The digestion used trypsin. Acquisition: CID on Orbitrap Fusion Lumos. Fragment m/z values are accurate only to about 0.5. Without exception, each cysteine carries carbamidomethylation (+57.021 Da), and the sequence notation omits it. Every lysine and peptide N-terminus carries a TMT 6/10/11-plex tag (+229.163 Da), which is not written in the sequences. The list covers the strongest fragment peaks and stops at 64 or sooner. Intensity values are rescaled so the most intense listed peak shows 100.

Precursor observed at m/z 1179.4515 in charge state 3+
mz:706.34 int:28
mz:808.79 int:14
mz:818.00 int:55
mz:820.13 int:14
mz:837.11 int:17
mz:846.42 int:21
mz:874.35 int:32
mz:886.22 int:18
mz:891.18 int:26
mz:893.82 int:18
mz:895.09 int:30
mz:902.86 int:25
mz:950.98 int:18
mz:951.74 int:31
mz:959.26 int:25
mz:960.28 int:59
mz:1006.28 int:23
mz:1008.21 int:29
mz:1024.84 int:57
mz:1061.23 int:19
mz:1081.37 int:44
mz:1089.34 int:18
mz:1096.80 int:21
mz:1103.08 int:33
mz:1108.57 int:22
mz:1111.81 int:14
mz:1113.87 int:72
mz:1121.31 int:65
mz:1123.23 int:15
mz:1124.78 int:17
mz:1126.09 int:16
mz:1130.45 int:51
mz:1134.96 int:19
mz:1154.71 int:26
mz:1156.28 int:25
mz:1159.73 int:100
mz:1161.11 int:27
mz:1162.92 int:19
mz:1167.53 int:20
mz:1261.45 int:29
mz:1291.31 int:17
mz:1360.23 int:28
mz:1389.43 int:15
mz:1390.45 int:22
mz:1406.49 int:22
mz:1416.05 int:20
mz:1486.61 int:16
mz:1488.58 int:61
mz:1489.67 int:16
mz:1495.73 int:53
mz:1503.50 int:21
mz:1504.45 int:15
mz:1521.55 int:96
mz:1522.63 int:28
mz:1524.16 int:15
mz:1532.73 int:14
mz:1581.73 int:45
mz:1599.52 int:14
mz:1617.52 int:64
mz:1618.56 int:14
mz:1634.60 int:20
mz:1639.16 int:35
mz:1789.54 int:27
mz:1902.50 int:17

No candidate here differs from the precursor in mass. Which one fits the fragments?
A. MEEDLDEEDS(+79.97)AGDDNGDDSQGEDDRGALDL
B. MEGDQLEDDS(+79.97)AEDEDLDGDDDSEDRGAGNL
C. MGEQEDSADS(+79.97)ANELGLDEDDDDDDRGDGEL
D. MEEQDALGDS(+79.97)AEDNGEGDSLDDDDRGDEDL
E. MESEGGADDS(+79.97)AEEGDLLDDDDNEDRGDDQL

Answer: E, MESEGGADDS(+79.97)AEEGDLLDDDDNEDRGDDQL.

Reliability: 0.98
Peak annotations: y9 1061.23, y11 1291.31, y12 1406.49, y13 1521.55, y14 1634.60, y15++ 874.35, y17++ 960.28, y18++ 1024.84, y19++ 1089.34, y20++ 1124.78, y26++ 1416.05, b4 706.34, b6 820.13, b7 891.18, b8 1006.28, b9 1121.31, b12 1488.58, b13 1617.52, b15 1789.54, b16++ 951.74, b17++ 1008.21, b19++ 1123.23, b23++ 1360.23, b25++ 1495.73, b27++ 1581.73, b28++ 1639.16, y12-NH3 1389.43, y13-H2O 1503.50, y21-H3PO4++ 1159.73, b11-H3PO4 1261.45, b12-H3PO4 1390.45, b13-H2O 1599.52, b15-H3PO4++ 846.42, b15-H2O++ 886.22, b16-H3PO4++ 902.86, b17-H3PO4++ 959.26, b25-H2O++ 1486.61, b27-H3PO4++ 1532.73, y14++ or y7 818.00, y28++ or b26++ 1524.16, b12 iso1 1489.67, y13-H2O iso1 1504.45, y13 iso1 1522.63, b13 iso1 1618.56